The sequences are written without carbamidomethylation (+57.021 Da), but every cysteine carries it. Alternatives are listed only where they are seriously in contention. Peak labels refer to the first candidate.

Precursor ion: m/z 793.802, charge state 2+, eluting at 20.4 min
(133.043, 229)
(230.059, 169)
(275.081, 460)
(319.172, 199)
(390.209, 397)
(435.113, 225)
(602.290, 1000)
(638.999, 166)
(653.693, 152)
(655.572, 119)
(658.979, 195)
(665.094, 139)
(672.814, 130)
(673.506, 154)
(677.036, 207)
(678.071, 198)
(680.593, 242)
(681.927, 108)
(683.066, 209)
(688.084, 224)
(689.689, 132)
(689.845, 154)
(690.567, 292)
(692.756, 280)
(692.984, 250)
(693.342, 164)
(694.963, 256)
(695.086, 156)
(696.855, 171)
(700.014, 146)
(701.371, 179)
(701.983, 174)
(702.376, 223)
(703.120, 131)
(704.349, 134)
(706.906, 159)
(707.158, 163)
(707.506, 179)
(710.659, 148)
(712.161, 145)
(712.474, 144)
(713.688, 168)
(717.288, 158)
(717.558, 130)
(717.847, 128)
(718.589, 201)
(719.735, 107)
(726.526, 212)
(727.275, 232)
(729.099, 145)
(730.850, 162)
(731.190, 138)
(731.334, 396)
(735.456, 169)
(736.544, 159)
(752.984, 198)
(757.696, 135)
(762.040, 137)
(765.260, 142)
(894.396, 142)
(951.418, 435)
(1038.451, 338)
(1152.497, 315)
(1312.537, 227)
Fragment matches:
y3 +SGR	319.172
y4 +A	390.209
y6 +PD	602.290
y7 +E	731.334
y8 +Y	894.396
y9 +G	951.418
y10 +S	1038.451
y11 +N	1152.497
y12 +C	1312.537
b2 +CN	275.081
b3 +C	435.113
a1	133.043
Match: CNCNSGYEPDASGR, probability 0.99
PTMs: only the fixed ones; Formula: C60H91N21O26S2; Monoisotopic mass: 1585.5886 Da; Intensity explained: 33%; Cleavages seen: 9 of 13; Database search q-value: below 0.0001; Stretches of unproven order: C1-N2, P9-D10, S12-R14

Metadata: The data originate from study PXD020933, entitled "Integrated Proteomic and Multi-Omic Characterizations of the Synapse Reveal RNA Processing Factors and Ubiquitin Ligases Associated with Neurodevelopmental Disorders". The study's record names Homo sapiens and Mus musculus. The study maps the composition of the excitatory synapse by proteomics of postsynaptic density (PSD) preparations from human iPSC-derived induced neurons and third-trimester fetal human cortex. It also maps the interactors of the neurodevelopmental disorder proteins CUL3 and DDX3X by immunoprecipitation from adult mouse cortex, with IgG as control. Conditions of this sample: strain: hiPSC-derived induced neurons; material: induced neurons; time: 3 weeks; extract: postsynaptic density fraction. For digestion, trypsin was used. The mass spectrometer used was Q Exactive, with HCD as the fragmentation method.